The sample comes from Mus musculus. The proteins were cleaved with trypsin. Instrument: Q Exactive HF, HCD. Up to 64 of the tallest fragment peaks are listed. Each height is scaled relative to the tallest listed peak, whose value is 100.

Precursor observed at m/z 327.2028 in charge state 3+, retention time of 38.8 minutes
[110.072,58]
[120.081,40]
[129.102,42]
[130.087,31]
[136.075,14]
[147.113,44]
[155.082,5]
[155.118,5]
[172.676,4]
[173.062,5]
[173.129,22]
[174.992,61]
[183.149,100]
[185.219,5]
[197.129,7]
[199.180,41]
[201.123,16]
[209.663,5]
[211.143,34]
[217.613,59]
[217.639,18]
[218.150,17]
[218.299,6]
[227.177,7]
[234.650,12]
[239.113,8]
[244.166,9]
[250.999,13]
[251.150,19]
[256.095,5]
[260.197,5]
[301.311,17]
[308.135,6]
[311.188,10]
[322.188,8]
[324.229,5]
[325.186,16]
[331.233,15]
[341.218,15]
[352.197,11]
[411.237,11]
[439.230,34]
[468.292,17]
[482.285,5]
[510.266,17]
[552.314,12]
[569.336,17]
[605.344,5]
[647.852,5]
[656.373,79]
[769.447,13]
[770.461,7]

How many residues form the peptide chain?
Number of residues: 9.

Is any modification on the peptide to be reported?
No, nothing to report.

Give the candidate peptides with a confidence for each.
PIISTHLAK
How sure: 99%

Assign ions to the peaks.
imm(H) (110.07); y1-H2O (129.10); y1-NH3 (130.09); y1 (147.11); a2 (183.15); internal II-CO (199.18); y2-NH3 (201.12); b2 (211.14); y2 (218.15); internal II (227.18); y4²⁺ (234.65); internal TH (239.11); internal HL (251.15); internal HLA (322.19); b3 (324.23); b6²⁺ (325.19); y3 (331.23); internal THL (352.20); internal ISTH (439.23); y4 (468.29); y5-NH3 (552.31); y5 (569.34); y6 (656.37); y7 (769.45)

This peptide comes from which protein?
26S proteasome non-ATPase regulatory subunit 11 (Psmd11, Q8BG32), residues 317 to 325.